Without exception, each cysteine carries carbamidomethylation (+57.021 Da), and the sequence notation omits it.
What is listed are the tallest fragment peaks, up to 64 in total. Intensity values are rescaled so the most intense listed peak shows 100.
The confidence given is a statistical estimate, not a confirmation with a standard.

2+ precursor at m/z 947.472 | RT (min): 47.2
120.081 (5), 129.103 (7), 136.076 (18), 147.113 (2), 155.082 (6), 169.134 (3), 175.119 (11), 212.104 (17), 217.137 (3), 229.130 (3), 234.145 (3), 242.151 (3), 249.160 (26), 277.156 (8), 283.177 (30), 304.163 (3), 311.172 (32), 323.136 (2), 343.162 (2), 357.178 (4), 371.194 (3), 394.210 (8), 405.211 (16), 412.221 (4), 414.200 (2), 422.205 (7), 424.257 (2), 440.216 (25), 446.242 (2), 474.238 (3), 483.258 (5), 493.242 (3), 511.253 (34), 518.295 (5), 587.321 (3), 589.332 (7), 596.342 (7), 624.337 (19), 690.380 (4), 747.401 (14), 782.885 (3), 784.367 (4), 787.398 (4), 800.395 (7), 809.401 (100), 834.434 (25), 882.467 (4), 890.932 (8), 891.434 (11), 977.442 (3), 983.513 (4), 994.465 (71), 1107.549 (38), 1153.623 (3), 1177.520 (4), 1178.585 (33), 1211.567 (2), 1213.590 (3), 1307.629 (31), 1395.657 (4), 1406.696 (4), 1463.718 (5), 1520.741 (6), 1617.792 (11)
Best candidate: IYPGGVEAICSGTAITER [99%]
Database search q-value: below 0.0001
Annotation:
809.401: y16(2+)
994.465: y9
1107.549: y10
511.253: PGGVEA internal
1178.585: y11
311.172: PGGV internal
1307.629: y12
249.160: a2
440.216: PGGVE internal
834.434: y8
136.076: immonium Y
212.104: PGG internal
405.211: y3
747.401: y7
175.119: y1
1617.792: y16
891.434: y17(2+) M+1
890.932: y17(2+)
277.156: b2
800.395: y16-H2O(2+)
589.332: y5
1520.741: y15
155.082: PG internal
518.295: y4
1463.718: y14
787.398: b8
882.467: b9-H2O
1406.696: y13
690.380: y6
357.178: GVEA internal
587.321: b6
304.163: y2
977.442: y9-NH3
343.162: GGVE internal

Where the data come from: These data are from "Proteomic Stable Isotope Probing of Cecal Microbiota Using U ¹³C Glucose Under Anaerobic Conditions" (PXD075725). Sample conditions: organism: mouse cecal microbiota; treatment: 100% U-13C glucose labelling; medium: deoxygenated M9 medium with 0.3 g/L sodium thioglycolate; setting: anaerobic incubation. Protease for the digest: trypsin. The mass spectrometer used was Orbitrap Fusion Lumos, with HCD as the fragmentation method.